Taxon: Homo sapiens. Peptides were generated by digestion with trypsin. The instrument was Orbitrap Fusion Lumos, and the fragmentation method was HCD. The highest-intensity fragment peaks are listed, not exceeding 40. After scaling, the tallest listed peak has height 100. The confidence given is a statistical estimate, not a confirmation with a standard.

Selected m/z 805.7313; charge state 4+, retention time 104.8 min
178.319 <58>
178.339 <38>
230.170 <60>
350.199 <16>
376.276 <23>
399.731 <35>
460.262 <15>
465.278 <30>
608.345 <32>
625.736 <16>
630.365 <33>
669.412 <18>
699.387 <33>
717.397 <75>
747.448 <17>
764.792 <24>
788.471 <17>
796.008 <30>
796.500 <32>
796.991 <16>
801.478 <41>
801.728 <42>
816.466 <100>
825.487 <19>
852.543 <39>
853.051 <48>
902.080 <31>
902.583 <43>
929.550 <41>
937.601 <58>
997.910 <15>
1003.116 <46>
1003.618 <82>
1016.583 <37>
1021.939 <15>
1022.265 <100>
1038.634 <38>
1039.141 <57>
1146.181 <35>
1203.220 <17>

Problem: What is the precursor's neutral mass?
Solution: The calculation (m/z − 1.00728) × 4 returns 3218.896 Da.

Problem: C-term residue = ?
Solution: Residue: lysine (K).

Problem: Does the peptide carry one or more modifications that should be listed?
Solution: Yep: a TMT 6/10/11-plex tag on the N-terminus, a TMT 6/10/11-plex tag on K15, a TMT 6/10/11-plex tag on K17 and a TMT 6/10/11-plex tag on K21.

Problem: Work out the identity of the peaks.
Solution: 376.28 y1 +K(tmt); 747.45 y4 +IEE; 796.01 y7(2+) +K(tmt)EK(tmt); 852.54 y8(2+) +I; 902.08 y9(2+) +V; 937.60 y10(2+) +A; 1003.12 y11(2+) +M; 1038.63 y12(2+) +A; 1146.18 y14(2+) +SQ; 460.26 b2 +(tmt)-TE; 630.37 b4 +GL; 717.40 b5 +S; 816.47 b6 +V; 929.55 b7 +L; 1016.58 b8 +S; 699.39 b5-H2O; 788.47 a6; 801.48 parent-NH3(4+); 230.17 cleaved tag; 801.73 parent-NH3(4+)+i; 853.05 y8(2+)+i; 902.58 y9(2+)+i; 1003.62 y11(2+)+i; 1039.14 y12(2+)+i

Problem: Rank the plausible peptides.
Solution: (tmt)-TEGLSVLSQAMAVIK(tmt)EK(tmt)IEEK(tmt)
Confidence in the match: secure

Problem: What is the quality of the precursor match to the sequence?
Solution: Theoretical m/z 805.7316; mass error -0.3 ppm.

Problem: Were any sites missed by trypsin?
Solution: Missed sites: 2, after K15 and K17.

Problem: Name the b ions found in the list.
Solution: b2, b4, b5, b6, b7 and b8.